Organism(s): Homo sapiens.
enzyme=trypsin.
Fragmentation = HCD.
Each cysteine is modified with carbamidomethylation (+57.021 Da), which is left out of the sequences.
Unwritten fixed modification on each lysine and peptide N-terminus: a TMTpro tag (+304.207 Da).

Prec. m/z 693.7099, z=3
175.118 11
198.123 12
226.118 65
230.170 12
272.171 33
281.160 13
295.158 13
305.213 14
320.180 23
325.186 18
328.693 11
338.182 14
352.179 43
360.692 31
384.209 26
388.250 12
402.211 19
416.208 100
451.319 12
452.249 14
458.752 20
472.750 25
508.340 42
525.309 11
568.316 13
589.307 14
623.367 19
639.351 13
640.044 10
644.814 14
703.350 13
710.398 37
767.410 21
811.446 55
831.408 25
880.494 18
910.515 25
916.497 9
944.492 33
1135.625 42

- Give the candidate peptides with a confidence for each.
  M[+15.9949]HNQIPQVTSDGK [firm, 99%]

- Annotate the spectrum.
  451.32 y1, 508.34 y2, 623.37 y3, 710.40 y4, 811.45 y5, 910.52 y6, 1135.63 y8, 568.32 y8++, 452.25 b1, 589.31 b2, 295.16 b2++, 703.35 b3, 352.18 b3++, 831.41 b4, 416.21 b4++, 944.49 b5, 472.75 b5++, 525.31 b2-CH4SO, 639.35 b3-CH4SO, 767.41 b4-CH4SO, 880.49 b5-CH4SO, 916.50 a5, 198.12 internal-PQ-CO, 226.12 internal-PQ, 325.19 internal-PQV, 305.21 intact tag